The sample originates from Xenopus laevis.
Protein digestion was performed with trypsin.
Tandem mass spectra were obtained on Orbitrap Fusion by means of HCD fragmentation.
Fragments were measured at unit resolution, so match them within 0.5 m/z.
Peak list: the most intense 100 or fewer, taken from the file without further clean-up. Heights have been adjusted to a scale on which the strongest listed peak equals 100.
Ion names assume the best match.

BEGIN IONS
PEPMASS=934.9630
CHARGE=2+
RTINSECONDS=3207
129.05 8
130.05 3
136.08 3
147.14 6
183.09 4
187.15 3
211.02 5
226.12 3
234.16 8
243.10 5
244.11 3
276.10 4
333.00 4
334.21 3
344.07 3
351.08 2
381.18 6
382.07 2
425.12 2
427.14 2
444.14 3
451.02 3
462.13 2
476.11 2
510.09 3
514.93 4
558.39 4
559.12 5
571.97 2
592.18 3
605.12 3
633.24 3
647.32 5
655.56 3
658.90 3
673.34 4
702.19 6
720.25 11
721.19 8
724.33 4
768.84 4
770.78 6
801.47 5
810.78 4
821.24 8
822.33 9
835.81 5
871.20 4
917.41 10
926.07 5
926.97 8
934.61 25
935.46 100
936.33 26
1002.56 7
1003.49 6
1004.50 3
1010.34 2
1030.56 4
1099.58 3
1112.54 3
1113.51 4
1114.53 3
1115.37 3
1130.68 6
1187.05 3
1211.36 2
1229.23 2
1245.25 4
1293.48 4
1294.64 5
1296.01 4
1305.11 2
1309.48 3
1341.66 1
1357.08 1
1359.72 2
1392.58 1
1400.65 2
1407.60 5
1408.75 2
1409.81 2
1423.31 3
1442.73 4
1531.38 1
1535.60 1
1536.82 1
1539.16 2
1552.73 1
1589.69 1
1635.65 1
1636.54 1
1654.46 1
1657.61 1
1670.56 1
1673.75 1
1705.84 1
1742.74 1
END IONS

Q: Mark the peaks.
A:
| m/z | ion |
|---|---|
| 129.05 | y1-H2O |
| 136.08 | Imm-Y |
| 147.14 | y1 |
| 187.15 | b2 |
| 234.16 | y2 |
| 381.18 | y3 |
| 444.14 | b4-H2O |
| 462.13 | b4 |
| 647.32 | y11^2 |
| 720.25 | y6 |
| 926.07 | precursor-H2O^2 |
| 1002.56 | y9 |
| 1130.68 | y10 |
| 1293.48 | y11 |
| 1341.66 | b12-H2O |
| 1359.72 | b12 |
| 1407.60 | y12 |
| 1408.75 | y12 M+1 |
| 1635.65 | b14 |
| 1636.54 | b14 M+1 |
| 1705.84 | b15-NH3 |

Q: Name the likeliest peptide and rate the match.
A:
1) EGFQNYQGPKPLEFSK (confidence 99%)

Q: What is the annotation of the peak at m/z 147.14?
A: That peak, m/z 147.14, is y1: the last residue (K), charge 1+.

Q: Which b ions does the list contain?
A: b2, b4, b12 and b14.